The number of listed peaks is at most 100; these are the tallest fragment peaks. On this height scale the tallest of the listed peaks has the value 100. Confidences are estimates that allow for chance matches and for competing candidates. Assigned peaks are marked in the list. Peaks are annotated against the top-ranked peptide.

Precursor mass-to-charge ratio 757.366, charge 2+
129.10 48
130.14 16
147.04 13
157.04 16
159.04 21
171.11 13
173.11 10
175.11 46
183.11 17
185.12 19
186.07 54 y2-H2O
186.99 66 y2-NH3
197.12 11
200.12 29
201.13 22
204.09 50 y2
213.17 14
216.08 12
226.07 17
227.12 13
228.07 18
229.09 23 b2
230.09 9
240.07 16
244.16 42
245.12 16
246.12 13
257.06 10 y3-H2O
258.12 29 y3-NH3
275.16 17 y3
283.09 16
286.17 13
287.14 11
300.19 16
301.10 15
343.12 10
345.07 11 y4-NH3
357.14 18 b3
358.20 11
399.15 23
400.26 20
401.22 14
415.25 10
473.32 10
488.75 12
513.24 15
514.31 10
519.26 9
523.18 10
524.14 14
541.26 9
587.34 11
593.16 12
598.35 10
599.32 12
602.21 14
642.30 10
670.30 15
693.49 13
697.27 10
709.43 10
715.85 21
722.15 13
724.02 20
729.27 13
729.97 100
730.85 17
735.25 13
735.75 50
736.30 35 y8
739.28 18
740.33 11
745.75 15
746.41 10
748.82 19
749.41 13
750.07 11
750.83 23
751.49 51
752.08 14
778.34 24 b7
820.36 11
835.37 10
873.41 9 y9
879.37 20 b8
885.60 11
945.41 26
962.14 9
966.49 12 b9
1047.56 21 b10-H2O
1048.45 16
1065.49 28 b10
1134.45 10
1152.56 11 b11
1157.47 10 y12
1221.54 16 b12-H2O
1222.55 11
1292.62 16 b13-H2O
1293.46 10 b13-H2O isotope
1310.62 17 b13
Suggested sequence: LDQGNLHTSVSSAQG
ID confidence: secure
PTMs: none | Formula: C61H100N20O25 | Share of listed intensity explained: 27% | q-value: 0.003 | From protein: Cornulin (CRNN, Q9UBG3) | Position in protein: 455-469 | Species: Homo sapiens | Measured neutral mass: 1512.717 Da

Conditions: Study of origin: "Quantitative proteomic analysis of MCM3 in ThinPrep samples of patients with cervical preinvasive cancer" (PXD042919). The sample was sourced from Homo sapiens. Experimental condition: material: cervical cytology cells (ThinPrep liquid-based sample); method: Orbitrap Fusion Lumos, DDA. Protein digestion was performed with trypsin. Fragments were measured at unit resolution, so match them within 0.5 m/z.